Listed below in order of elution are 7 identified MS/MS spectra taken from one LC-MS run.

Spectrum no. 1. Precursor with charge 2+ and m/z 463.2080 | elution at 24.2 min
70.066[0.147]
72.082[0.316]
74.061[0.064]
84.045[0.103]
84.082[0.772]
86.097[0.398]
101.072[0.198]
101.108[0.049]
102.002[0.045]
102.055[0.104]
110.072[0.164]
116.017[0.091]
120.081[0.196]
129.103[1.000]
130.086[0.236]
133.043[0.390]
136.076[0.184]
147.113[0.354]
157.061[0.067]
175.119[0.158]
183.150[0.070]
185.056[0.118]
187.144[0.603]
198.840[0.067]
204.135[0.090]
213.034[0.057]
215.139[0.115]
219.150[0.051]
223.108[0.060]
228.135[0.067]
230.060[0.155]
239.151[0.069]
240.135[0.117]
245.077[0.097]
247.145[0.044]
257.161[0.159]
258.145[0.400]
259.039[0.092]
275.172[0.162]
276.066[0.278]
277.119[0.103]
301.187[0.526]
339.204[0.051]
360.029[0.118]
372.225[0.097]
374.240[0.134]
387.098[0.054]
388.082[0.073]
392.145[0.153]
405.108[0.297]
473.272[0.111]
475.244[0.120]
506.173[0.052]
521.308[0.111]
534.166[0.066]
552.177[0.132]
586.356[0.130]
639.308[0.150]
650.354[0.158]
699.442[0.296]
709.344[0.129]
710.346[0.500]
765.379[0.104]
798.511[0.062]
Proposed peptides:
  C(+57.02)DEFVQK 99%
Chemical formula: C39H60N10O14S | Error: +0.4 ppm | Backbone bonds with an ion: 6 of 6 | Order taken from the database: none
Marked peaks: 72.082 -> immonium V, 84.045 -> immonium E-H2O, 84.082 -> immonium K-NH3, 101.072 -> immonium Q, 101.108 -> immonium K, 102.055 -> immonium E, 120.081 -> immonium F, 129.103 -> y1-H2O, 130.086 -> y1-NH3, 133.043 -> a1, 147.113 -> y1, 257.161 -> y2-H2O, 258.145 -> y2-NH3, 275.172 -> y2, 276.066 -> b2, 374.240 -> y3, 387.098 -> b3-H2O, 392.145 -> DEF internal, 405.108 -> b3, 521.308 -> y4, 534.166 -> b4-H2O, 552.177 -> b4, 650.354 -> y5, 765.379 -> y6
Looks chimeric with: KVIITAPGK (2+, m/z 463.81): 204.135 -> y2, 301.187 -> y3, 372.225 -> y4, 473.272 -> y5, 586.356 -> y6, 699.442 -> y7, 798.511 -> y8

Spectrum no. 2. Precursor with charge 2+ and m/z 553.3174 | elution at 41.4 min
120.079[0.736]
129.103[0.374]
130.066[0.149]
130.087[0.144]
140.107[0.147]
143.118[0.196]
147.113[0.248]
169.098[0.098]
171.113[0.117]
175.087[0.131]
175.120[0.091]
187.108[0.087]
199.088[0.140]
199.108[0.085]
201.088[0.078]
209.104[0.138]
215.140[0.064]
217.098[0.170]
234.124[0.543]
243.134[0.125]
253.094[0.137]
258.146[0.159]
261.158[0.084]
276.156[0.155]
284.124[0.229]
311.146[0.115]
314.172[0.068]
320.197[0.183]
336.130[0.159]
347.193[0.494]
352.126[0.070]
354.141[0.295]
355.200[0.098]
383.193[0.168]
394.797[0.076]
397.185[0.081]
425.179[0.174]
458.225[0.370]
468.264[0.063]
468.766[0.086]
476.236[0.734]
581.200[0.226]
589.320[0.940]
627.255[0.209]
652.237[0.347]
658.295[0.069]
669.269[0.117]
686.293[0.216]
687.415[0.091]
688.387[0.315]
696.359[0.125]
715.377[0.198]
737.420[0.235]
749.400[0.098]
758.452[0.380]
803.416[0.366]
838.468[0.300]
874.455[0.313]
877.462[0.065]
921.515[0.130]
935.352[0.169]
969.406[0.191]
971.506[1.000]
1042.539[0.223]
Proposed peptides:
  GIPTTYVINK 90%
Chemical formula: C51H84N12O15 | Error: +2.1 ppm | Backbone bonds with an ion: 5 of 9 | Order taken from the database: G1-I2, T5-I8
Marked peaks: 129.103 -> y1-H2O, 130.087 -> y1-NH3, 143.118 -> a2, 147.113 -> y1, 171.113 -> b2, 261.158 -> y2, 468.264 -> y8^2, 737.420 -> y6, 838.468 -> y7
Looks chimeric with: NFTDHAPADVIEAEK (3+, m/z 552.94): 276.156 -> y2, 347.193 -> y3, 476.236 -> y4, 589.320 -> y5, 686.293 -> b6, 688.387 -> y6, 803.416 -> y7, 874.455 -> y8, 969.406 -> b9, 971.506 -> y9, 1042.539 -> y10

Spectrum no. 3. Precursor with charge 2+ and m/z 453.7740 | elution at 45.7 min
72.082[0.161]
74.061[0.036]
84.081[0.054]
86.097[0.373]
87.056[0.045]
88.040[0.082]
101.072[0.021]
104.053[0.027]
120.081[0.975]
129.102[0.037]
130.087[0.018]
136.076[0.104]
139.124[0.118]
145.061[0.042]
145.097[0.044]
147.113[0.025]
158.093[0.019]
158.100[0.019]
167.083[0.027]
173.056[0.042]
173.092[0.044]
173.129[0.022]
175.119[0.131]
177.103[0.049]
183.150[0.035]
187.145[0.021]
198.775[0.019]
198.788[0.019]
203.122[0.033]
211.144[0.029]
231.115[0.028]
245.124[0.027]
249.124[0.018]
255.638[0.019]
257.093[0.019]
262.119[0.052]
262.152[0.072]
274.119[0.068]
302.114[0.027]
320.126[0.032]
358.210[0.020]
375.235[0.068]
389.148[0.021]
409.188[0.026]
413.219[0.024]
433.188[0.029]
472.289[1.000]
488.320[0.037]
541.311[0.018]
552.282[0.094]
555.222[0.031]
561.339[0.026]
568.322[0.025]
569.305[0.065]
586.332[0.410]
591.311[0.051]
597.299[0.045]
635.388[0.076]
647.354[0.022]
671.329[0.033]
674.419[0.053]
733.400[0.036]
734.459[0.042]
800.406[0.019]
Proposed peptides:
  TAVFTIVR 90%
  TAVFITVR 5%
Two adjacent residues could be the other way round.
Chemical formula: C42H71N11O11 | Error: -0.0 ppm | Backbone bonds with an ion: 4 of 7 | Order taken from the database: T1-A2, T5-V7
Marked peaks, taking the likeliest candidate: 72.082 -> immonium V, 74.061 -> a1, 86.097 -> immonium L/I, 120.081 -> immonium F, 145.097 -> a2, 158.093 -> y1-NH3, 173.092 -> b2, 175.119 -> y1, 488.320 -> y4, 635.388 -> y5, 734.459 -> y6

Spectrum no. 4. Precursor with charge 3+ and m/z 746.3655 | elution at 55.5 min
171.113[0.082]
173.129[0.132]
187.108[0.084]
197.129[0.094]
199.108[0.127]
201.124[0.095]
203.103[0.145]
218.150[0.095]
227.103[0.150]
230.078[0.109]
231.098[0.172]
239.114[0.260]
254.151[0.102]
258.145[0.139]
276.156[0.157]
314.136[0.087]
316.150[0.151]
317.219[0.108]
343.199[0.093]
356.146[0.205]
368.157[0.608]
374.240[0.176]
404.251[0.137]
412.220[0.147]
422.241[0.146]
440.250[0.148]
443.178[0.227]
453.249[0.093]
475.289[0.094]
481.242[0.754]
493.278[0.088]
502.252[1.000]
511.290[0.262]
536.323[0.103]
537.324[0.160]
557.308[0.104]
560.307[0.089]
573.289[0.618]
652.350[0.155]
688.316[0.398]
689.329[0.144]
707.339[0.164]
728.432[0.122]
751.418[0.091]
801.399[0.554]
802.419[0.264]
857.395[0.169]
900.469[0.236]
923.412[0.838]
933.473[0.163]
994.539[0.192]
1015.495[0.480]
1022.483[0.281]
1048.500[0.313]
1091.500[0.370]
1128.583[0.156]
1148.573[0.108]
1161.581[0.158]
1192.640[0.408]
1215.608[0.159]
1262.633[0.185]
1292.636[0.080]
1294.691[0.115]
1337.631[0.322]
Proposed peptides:
  THEIPETDVSLDVLDAPEEK 99%
Chemical formula: C96H153N23O38 | Error: -0.0 ppm | Backbone bonds with an ion: 15 of 19 | Order taken from the database: T1-H2, P5-E6, T7-D8, E19-K20
Marked peaks: 173.129 -> SL-CO internal, 187.108 -> VS internal, 199.108 -> PE-CO internal, 201.124 -> SL internal, 203.103 -> y3^2, 227.103 -> PE internal, 239.114 -> b2, 258.145 -> y2-H2O, 276.156 -> y2, 316.150 -> TDV internal, 356.146 -> PEE internal, 368.157 -> b3, 443.178 -> PETD internal, 453.249 -> a4, 481.242 -> b4, 502.252 -> y4, 573.289 -> y5, 688.316 -> y6, 689.329 -> b6-H2O, 707.339 -> b6, 801.399 -> y7, 900.469 -> y8, 923.412 -> b8, 1015.495 -> y9, 1022.483 -> b9, 1091.500 -> b10-H2O, 1128.583 -> y10, 1215.608 -> y11, 1337.631 -> b12
Looks chimeric with: TETLDMLEADGGIK (2+, m/z 746.87): 231.098 -> b2, 317.219 -> y3, 374.240 -> y4, 560.307 -> y6, 933.473 -> y9, 1048.500 -> y10, 1161.581 -> y11, 1262.633 -> y12

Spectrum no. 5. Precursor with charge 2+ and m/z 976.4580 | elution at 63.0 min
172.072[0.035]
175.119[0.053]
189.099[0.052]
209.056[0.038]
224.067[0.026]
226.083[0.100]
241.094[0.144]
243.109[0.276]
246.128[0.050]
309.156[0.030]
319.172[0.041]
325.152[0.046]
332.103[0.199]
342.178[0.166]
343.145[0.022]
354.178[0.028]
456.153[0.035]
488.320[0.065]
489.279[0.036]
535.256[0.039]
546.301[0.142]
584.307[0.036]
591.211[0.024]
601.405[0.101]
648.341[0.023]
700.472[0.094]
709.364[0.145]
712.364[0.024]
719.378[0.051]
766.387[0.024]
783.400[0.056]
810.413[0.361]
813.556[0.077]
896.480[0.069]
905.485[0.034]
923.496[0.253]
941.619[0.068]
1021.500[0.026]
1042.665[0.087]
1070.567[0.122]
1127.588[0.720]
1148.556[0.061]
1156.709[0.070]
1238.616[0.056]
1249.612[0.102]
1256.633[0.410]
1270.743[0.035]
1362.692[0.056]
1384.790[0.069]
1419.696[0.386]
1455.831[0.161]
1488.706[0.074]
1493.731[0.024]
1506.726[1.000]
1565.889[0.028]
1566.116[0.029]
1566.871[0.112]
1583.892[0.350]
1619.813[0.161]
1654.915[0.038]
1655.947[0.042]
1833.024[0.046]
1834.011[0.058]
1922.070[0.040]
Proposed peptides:
  GNC(+57.02)ISYEGFITYGGLSGR with an M+1 precursor 90%
Chemical formula: C85H127N23O28S | Backbone bonds with an ion: 14 of 17 | Order taken from the database: G1-N2, G14-L15, S16-G17
Marked peaks: 172.072 -> b2, 175.119 -> y1, 319.172 -> y3, 332.103 -> b3, 489.279 -> y5, 546.301 -> y6, 709.364 -> y7, 810.413 -> y8, 905.485 -> y9-H2O, 923.496 -> y9, 1070.567 -> y10, 1127.588 -> y11, 1238.616 -> y12-H2O, 1256.633 -> y12, 1419.696 -> y13, 1488.706 -> y14-H2O, 1506.726 -> y14, 1619.813 -> y15

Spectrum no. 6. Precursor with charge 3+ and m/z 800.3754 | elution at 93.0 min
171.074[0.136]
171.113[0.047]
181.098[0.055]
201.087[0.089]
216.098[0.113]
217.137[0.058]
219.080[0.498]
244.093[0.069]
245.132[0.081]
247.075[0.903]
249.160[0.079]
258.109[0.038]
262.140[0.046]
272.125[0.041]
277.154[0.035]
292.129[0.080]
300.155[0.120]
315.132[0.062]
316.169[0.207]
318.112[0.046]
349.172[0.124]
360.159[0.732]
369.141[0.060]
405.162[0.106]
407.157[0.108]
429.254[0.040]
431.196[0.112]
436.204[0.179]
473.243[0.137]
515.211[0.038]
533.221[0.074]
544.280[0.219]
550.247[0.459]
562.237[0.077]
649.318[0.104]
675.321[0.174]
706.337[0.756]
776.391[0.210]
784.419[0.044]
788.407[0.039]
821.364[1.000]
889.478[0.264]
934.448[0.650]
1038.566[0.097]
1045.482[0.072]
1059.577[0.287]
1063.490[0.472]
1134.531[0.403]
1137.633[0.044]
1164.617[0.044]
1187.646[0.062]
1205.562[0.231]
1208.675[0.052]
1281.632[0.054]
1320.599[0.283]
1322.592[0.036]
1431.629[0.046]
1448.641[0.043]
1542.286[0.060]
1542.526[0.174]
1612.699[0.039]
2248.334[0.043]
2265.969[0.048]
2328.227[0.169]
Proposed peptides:
  DMLIAMLYQDAAELDGVNSSDK 99%
Chemical formula: C101H163N25O38S2 | Error: +0.5 ppm | Backbone bonds with an ion: 19 of 21 | Order taken from the database: D1-M2, D21-K22
Marked peaks: 201.087 -> AE internal, 216.098 -> QD-CO internal, 217.137 -> ML-CO internal, 219.080 -> a2, 244.093 -> QD internal, 245.132 -> ML internal, 247.075 -> b2, 249.160 -> LY-CO internal, 258.109 -> DAA internal, 262.140 -> y2, 272.125 -> AAE internal, 277.154 -> LY internal, 292.129 -> YQ internal, 315.132 -> QDA internal, 316.169 -> IAM internal, 349.172 -> y3, 360.159 -> b3, 407.157 -> YQD internal, 429.254 -> MLIA internal, 436.204 -> y4, 473.243 -> b4, 533.221 -> y5-NH3, 544.280 -> b5, 550.247 -> y5, 649.318 -> y6, 675.321 -> b6, 706.337 -> y7, 788.407 -> b7, 821.364 -> y8, 934.448 -> y9, 1045.482 -> y10-H2O, 1063.490 -> y10, 1134.531 -> y11, 1205.562 -> y12, 1320.599 -> y13, 1431.629 -> y14-NH3, 1448.641 -> y14
Looks chimeric with: VAELQGILGASATVDR (2+, m/z 800.44): 171.113 -> b2, 300.155 -> b3, 776.391 -> y8, 889.478 -> y9, 1059.577 -> y11, 1187.646 -> y12

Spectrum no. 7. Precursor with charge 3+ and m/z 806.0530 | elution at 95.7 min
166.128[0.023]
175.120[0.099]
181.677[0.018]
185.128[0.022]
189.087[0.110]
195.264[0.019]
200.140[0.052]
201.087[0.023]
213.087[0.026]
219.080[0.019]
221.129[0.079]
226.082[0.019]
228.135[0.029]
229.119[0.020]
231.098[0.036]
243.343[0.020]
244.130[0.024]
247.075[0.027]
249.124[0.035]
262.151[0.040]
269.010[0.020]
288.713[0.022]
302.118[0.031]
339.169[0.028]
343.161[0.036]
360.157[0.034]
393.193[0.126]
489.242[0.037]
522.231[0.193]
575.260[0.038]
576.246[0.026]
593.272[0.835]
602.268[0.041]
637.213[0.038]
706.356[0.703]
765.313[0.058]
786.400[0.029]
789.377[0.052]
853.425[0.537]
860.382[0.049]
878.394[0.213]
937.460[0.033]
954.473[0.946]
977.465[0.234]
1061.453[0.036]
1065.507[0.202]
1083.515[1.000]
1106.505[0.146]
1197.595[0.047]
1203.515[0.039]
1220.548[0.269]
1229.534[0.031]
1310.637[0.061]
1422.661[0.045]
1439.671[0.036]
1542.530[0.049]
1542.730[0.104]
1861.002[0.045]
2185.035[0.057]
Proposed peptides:
  TSMDSDKIVENIETFLAEMSR 99%
Chemical formula: C101H166N26O38S2 | Error: +3.1 ppm | Backbone bonds with an ion: 16 of 20 | Order taken from the database: T1-S2, M3-D6
Marked peaks: 175.120 -> y1, 185.128 -> LA internal, 189.087 -> b2, 200.140 -> NI-CO internal, 201.087 -> AE internal, 213.087 -> ET-H2O internal, 219.080 -> SM internal, 221.129 -> TF-CO internal, 228.135 -> NI internal, 229.119 -> VE internal, 231.098 -> ET internal, 244.130 -> DK internal, 247.075 -> MD internal, 249.124 -> TF internal, 262.151 -> y2, 302.118 -> b3-H2O, 343.161 -> VEN internal, 393.193 -> y3, 522.231 -> y4, 575.260 -> y5-H2O, 576.246 -> y5-NH3, 593.272 -> y5, 602.268 -> b11-NH3^2, 637.213 -> b6, 706.356 -> y6, 765.313 -> b7, 853.425 -> y7, 860.382 -> b8-H2O, 878.394 -> b8, 954.473 -> y8, 977.465 -> b9, 1065.507 -> y9-H2O, 1083.515 -> y9, 1106.505 -> b10, 1203.515 -> b11-NH3, 1220.548 -> b11, 1310.637 -> y11, 1422.661 -> y12-NH3

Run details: Sample conditions: organism: Treponema phagedenis; material: cell pellet. Enzymatic digestion was performed using trypsin. These spectra were measured on Q Exactive.